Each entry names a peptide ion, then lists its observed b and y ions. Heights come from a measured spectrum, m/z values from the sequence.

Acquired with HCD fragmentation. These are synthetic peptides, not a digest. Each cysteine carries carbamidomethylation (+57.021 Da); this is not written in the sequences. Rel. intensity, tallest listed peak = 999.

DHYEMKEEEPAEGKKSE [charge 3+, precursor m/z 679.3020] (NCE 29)
148.060; 188 (y1)
235.092; 190 (y2)
253.093; 999 (b2)
363.187; 165 (y3)
416.156; 203 (b3)
423.222; 959 (y8++)
467.192; 54 (b7++)
487.743; 58 (y9++)
531.714; 132 (b8++)
545.199; 223 (b4)
548.304; 247 (y5)
552.264; 88 (y10++)
596.235; 390 (b9++)
616.786; 67 (y11++)
644.761; 95 (b10++)
676.240; 230 (b5)
677.346; 147 (y6)
680.280; 81 (b11++)
680.833; 58 (y12++)
744.801; 121 (b12++)
746.353; 111 (y13++)
748.384; 197 (y7)
804.334; 64 (b6)
810.875; 275 (y14++)
837.359; 54 (b14++)
845.436; 832 (y8)
892.406; 789 (y15++)
901.407; 89 (b15++)
974.479; 63 (y9)
1062.420; 81 (b8)
1103.521; 54 (y10)
1191.462; 196 (b9)

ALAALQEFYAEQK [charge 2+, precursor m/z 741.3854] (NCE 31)
147.113; 354 (y1)
185.128; 937 (b2)
256.166; 999 (b3)
275.171; 168 (y2)
327.203; 656 (b4)
404.214; 127 (y3)
440.287; 125 (b5)
475.251; 302 (y4)
578.288; 78 (y9++)
638.314; 350 (y5)
785.383; 397 (y6)
914.425; 473 (y7)
1042.484; 444 (y8)
1155.568; 365 (y9)
1226.605; 284 (y10)
1297.642; 247 (y11)

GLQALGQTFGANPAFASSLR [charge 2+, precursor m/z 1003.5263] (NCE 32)
171.113; 143 (b2)
175.119; 151 (y1)
288.203; 57 (y2)
299.171; 928 (b3)
370.208; 999 (b4)
375.235; 136 (y3)
462.267; 268 (y4)
483.293; 253 (b5)
517.275; 10 (y10++)
533.304; 351 (y5)
540.314; 96 (b6)
668.373; 77 (b7)
680.373; 208 (y6)
751.410; 115 (y7)
769.420; 63 (b8)
848.462; 887 (y8)
916.489; 16 (b9)
962.505; 433 (y9)
973.510; 31 (b10)
1033.542; 212 (y10)
1044.547; 15 (b11)
1090.564; 763 (y11)
1158.590; 11 (b12)
1237.632; 536 (y12)
1338.680; 489 (y13)
1466.739; 152 (y14)
1523.760; 489 (y15)
1636.844; 66 (y16)
1707.881; 35 (y17)

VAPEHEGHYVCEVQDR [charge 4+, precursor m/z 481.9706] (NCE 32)
171.113; 446 (b2)
175.119; 397 (y1)
209.606; 10 (y3++)
259.140; 22 (y4++)
290.146; 159 (y2)
332.158; 9 (b6++)
403.677; 104 (y6++)
418.204; 980 (y3)
427.189; 9 (b11+++)
429.199; 92 (b8++)
453.211; 25 (y7++)
470.203; 11 (b12+++)
510.225; 231 (y12+++)
510.730; 192 (b9++)
517.273; 456 (y4)
534.743; 27 (y8++)
553.239; 24 (y13+++)
560.265; 87 (b10++)
585.590; 533 (y14+++)
603.272; 95 (y9++)
609.269; 184 (y15+++)
631.783; 78 (y10++)
640.280; 73 (b11++)
646.315; 341 (y5)
663.310; 9 (b6)
696.304; 108 (y11++)
704.801; 68 (b12++)
764.833; 416 (y12++)
806.346; 999 (y6)
829.355; 148 (y13++)
857.390; 54 (b8)
877.881; 30 (y14++)
905.415; 339 (y7)
1020.453; 44 (b9)
1068.478; 129 (y8)
1119.522; 20 (b10)
1205.537; 22 (y9)
1262.558; 53 (y10)
1391.601; 14 (y11)

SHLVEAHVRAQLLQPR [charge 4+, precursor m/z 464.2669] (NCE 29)
136.589; 17 (y2++)
175.119; 116 (y1)
225.098; 914 (b2)
257.161; 28 (y4++)
272.172; 349 (y2)
338.182; 260 (b3)
343.858; 13 (b9+++)
387.698; 92 (b7++)
400.230; 409 (y3)
406.579; 413 (y10+++)
410.223; 197 (b11+++)
430.258; 628 (y11+++)
437.251; 138 (b4)
447.918; 134 (b12+++)
473.272; 130 (y12+++)
485.612; 56 (b13+++)
491.301; 193 (y8++)
506.295; 380 (y13+++)
513.314; 244 (y4)
528.299; 31 (b14+++)
540.835; 999 (y9++)
543.990; 935 (y14+++)
550.802; 42 (b10++)
566.293; 229 (b5)
589.676; 75 (y15+++)
609.365; 532 (y10++)
614.831; 347 (b11++)
626.398; 65 (y5)
637.330; 140 (b6)
644.883; 360 (y11++)
671.373; 279 (b12++)
709.405; 918 (y12++)
727.915; 57 (b13++)
754.457; 23 (y6)
758.939; 195 (y13++)
774.389; 18 (b7)
825.494; 20 (y7)
873.458; 14 (b8)

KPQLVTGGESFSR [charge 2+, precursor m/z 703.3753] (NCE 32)
175.119; 75 (y1)
226.155; 255 (b2)
262.151; 17 (y2)
354.214; 136 (b3)
409.219; 17 (y3)
420.696; 15 (y8++)
467.298; 133 (b4)
470.230; 8 (y9++)
496.251; 159 (y4)
566.366; 148 (b5)
590.801; 13 (y11++)
625.294; 21 (y5)
639.328; 497 (y12++)
667.414; 46 (b6)
682.315; 90 (y6)
724.435; 13 (b7)
739.337; 380 (y7)
781.457; 8 (b8)
840.385; 999 (y8)
910.499; 53 (b9)
939.453; 711 (y9)
997.531; 22 (b10)
1052.537; 664 (y10)
1144.600; 23 (b11)
1180.596; 429 (y11)
1231.632; 13 (b12)
1277.648; 531 (y12)

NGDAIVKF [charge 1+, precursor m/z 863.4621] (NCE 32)
172.072; 110 (b2)
287.099; 246 (b3)
294.181; 299 (y2)
358.136; 999 (b4)
393.250; 147 (y3)
471.220; 478 (b5)
506.334; 82 (y4)

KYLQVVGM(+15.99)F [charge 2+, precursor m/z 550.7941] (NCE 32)
166.086; 829 (y1)
292.166; 99 (b2)
313.122; 521 (y2)
366.226; 111 (b6++)
370.143; 506 (y3)
394.737; 124 (b7++)
405.250; 151 (b3)
469.212; 254 (y4)
533.308; 251 (b4)
568.280; 91 (y5)
632.377; 872 (b5)
731.445; 450 (b6)
788.466; 999 (b7)
935.502; 289 (b8)

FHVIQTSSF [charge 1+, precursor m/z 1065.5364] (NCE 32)
253.118; 32 (y2)
285.135; 759 (b2)
384.203; 999 (b3)
441.198; 33 (y4)
497.287; 225 (b4)
625.346; 153 (b5)
682.341; 25 (y6)
726.393; 86 (b6)
813.425; 24 (b7)
900.457; 40 (b8)
918.468; 32 (y8)